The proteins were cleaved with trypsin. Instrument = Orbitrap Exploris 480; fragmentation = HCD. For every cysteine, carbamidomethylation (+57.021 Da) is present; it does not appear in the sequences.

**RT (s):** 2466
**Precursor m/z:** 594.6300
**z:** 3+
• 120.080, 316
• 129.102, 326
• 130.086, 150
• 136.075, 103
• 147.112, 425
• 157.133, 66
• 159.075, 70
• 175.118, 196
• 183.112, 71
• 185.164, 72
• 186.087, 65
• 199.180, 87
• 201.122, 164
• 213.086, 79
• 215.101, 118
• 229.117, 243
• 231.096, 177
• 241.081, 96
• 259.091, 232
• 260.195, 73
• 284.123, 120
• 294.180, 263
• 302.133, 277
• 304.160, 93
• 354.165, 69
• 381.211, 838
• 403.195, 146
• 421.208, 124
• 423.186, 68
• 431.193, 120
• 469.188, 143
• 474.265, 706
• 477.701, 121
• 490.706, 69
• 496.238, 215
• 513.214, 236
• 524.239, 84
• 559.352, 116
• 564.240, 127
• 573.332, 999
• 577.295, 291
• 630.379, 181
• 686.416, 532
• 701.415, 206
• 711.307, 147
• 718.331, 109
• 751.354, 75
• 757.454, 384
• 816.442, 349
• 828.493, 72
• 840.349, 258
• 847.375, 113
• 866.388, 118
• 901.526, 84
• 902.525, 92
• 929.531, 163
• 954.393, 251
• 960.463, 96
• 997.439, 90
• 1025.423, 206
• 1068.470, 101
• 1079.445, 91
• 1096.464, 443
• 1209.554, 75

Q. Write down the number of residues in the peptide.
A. The peptide is 15 residues long.

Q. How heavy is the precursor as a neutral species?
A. Computed: 1780.868 Da. Method: (m/z − 1.00728) × 3.

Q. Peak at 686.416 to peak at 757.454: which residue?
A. The difference is 71.038, which corresponds to alanine (A), residue mass 71.037.

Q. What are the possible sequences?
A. YREDFENAAIVGLER, firm, 99%

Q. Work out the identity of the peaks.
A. 573.332 [y5] | 474.265 [y4] | 686.416 [y6] | 1096.464 [b9] | 757.454 [y7] | 120.080 [imm(F)] | 840.349 [b6] | 954.393 [b7] | 513.214 [b8++] | 1025.423 [b8] | 175.118 [y1] | 711.307 [b5] | 469.188 [b7-NH3++] | 564.240 [b4] | 477.701 [b7++] | 136.075 [imm(Y)] | 1068.470 [a9] | 304.160 [y2] | 1079.445 [b9-NH3] | 997.439 [a8] | 1209.554 [b10] | 828.493 [y8] | 186.087 [int NA]

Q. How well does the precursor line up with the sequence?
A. With a calculated m/z of 594.6321, the error comes to -3.5 ppm.

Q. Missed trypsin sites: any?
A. The peptide has 1, after R2.

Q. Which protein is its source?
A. Spindle-defective protein 5 (spd-5, P91349), residues 939 to 953.

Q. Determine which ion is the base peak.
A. The signal at m/z 573.332 corresponds to y5, namely the last 5 residues (VGLER), charge 1+.